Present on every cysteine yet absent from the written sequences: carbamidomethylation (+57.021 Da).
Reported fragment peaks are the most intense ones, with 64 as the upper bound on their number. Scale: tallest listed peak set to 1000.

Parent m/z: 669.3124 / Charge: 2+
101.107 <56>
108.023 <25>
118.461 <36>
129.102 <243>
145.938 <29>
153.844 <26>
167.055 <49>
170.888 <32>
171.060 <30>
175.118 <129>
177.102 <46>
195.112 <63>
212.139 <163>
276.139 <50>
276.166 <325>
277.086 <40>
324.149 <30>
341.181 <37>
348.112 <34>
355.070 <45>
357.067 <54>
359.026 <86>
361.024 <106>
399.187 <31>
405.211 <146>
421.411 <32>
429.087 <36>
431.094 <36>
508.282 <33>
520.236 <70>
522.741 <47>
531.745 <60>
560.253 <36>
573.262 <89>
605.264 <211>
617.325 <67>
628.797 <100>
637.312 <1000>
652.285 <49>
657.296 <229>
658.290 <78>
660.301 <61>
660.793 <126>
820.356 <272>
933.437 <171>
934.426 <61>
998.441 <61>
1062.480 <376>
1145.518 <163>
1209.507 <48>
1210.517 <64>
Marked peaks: [(175.118, "y1 +R"), (276.166, "y2 +T"), (405.211, "y3 +E"), (520.236, "y4 +D"), (657.296, "y5 +H"), (820.356, "y6 +Y"), (933.437, "y7 +L"), (1062.480, "y8 +E"), (531.745, "y8^2"), (1209.507, "y9 +M[Oxidation]"), (605.264, "y9^2"), (276.139, "b2 +KM[Oxidation]"), (522.741, "y8-H2O^2"), (1145.518, "y9-CH4SO"), (573.262, "y9-CH4SO^2"), (212.139, "b2-CH4SO"), (341.181, "b3-CH4SO"), (617.325, "b5-CH4SO"), (101.107, "a1"), (637.312, "parent-CH4SO^2"), (660.301, "parent-H2O^2"), (660.793, "parent-NH3^2"), (277.086, "int M[Oxidation]E"), (1210.517, "y9 13C")]
Rank 1: KM[Oxidation]ELYHDETR (99%)
Theoretical neutral mass: 1336.6082 Da | Matched intensity: 73% | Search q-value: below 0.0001 | Precursor neutral mass: 1336.610 Da | Order taken from the database: none

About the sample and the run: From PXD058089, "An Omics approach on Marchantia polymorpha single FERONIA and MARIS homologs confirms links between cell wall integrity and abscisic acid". Species of origin: Marchantia polymorpha. Experimental condition: run type: fraction series; material: thallus with rhizoids; pooled conditions: Tak-1, Tak-2, Mpfer-1, Mpmri-1; extract: strong cation exchange fractionation; fraction: SCX fraction 8. Digestion: trypsin. Fragmentation by HCD; spectra measured on Q Exactive Plus.